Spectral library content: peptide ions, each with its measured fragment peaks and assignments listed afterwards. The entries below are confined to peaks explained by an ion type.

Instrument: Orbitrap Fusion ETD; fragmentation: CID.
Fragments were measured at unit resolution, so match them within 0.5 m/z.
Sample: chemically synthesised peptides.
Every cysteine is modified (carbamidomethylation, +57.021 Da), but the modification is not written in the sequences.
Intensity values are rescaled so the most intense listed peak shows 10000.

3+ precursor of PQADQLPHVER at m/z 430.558
157.1  1345 (y1-18)
175.0  2496 (y1)
226.1  2463 (b2)
319.3  4894 (y5^2)
398.5  3408 (y10^3)
403.2  3318 (y3)
412.2  10000 (b4)
425.0  4910 (prec-18^3)
497.3  1406 (y8^2)
532.9  8225 (y9^2)
540.3  3332 (y4 or b5)
637.3  6467 (y5)
638.3  1339 (y5 13C)
Posterior probability: 0.99

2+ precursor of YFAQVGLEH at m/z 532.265
283.1  4993 (a2)
311.1  3655 (b2)
382.2  1113 (b3)
398.3  806 (y3)
450.9  888 (y8^2)
455.2  4429 (y4)
456.2  795 (y4 13C)
482.3  765 (a4)
510.3  2703 (b4)
511.4  1173 (b4 13C)
523.0  10000 (prec-18^2)
554.3  2810 (y5)
609.4  2264 (b5)
682.3  1692 (y6)
753.4  9839 (y7)
754.4  1758 (y7 13C)
Posterior probability: 0.99

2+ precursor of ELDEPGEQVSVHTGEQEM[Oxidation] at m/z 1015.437
487.3  565 (b4)
609.2  627 (y5)
623.2  556 (b6-18)
710.3  1017 (y6)
752.5  813 (b7-18)
763.5  2551 (y14-18^2)
770.4  651 (b7)
772.3  10000 (y14^2)
828.0  529 (y15-18^2)
829.4  553 (y7-18)
836.9  1362 (y15^2)
847.4  5166 (y7)
848.3  1198 (y7 13C)
868.5  1051 (b16^2)
880.4  573 (b8-18)
885.5  597 (y16-18^2)
894.4  1367 (y16^2)
898.4  648 (b8)
933.1  2563 (b17^2)
946.4  1421 (y8)
969.5  710 (a9)
979.5  3088 (b9-18)
997.4  8926 (b9)
998.3  2316 (b9 13C)
1006.3  903 (prec-18^2)
1033.4  9307 (y9)
1034.4  1659 (y9 13C)
1132.5  2468 (y10)
1133.6  790 (y10 13C)
1165.6  842 (b11-18)
1183.5  1357 (b11)
1243.5  1365 (y11-17)
1260.6  2297 (y11)
1320.6  612 (b12)
1389.6  546 (y12)
1421.8  652 (b13)
1543.7  4297 (y14)
1544.6  1166 (y14 13C)
1607.7  646 (b15)
Posterior probability: 0.99

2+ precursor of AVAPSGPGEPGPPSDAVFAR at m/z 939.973
393.2  309 (y3)
483.3  372 (b6)
563.4  395 (y5)
699.0  527 (y14^2)
727.4  1019 (y15^2)
738.5  424 (a9)
748.3  1372 (b9-18 or y7-17)
766.4  4038 (b9)
767.4  738 (b9 13C)
819.5  10000 (y17^2)
855.0  3962 (y18^2)
920.4  490 (b11)
930.8  2688 (prec-18^2)
959.4  704 (y9)
1016.4  277 (y10)
1113.5  10000 (y11)
1242.7  251 (y12)
1396.8  844 (y14)
1453.7  270 (y15)
1486.7  491 (b17)
Posterior probability: 0.99